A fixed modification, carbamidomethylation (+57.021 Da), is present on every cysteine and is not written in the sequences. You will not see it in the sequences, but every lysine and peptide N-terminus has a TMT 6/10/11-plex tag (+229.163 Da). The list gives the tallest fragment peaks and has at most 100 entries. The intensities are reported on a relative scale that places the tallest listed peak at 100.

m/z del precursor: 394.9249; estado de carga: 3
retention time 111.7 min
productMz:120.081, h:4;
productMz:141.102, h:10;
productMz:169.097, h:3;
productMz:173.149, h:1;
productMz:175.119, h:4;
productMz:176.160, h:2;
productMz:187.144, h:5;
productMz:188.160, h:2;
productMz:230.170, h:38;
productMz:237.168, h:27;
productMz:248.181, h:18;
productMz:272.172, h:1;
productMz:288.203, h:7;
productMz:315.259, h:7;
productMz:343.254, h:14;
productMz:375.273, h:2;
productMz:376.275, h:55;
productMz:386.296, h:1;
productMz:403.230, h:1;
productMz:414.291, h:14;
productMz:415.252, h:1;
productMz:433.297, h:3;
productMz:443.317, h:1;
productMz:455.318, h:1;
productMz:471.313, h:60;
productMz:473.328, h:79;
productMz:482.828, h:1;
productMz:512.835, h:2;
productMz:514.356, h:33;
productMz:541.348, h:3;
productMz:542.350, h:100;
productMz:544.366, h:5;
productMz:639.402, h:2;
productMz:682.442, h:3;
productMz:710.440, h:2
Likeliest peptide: LAGAPAPK - 99%
Modifications: only the fixed ones; Monoisotopic mass: 1181.7538 Da; Error: -0.8 ppm; Bond coverage: 7 of 7; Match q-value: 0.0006; From protein: Glycerol-3-phosphate phosphatase (PGP, A6NDG6); Taxon: Homo sapiens; Precursor neutral mass: 1181.753 Da; Stretches of unproven order: none
Identified fragments:
internal-AP-CO: 141.102
internal-AP: 169.097
tag ion: 230.170
y2++: 237.168
a1: 315.259
b1: 343.254
y1: 376.275
a2: 386.296
b2: 414.291
a3: 443.317
y2-H2O: 455.318
b3: 471.313
y2: 473.328
a4: 514.356
b4: 542.350
y3: 544.366
b5: 639.402
a6: 682.442
b6: 710.440

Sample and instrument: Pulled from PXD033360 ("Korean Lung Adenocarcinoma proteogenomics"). Species: Homo sapiens. Conditions of this sample: material: lung tissue; clinical group: never-smoker lung adenocarcinoma without EGFR or ALK alteration; extract: tryptic peptides, high-pH reversed-phase fraction, global proteome; fraction: 17. Proteins were subjected to digestion with trypsin. Run on Q Exactive, fragmented with HCD.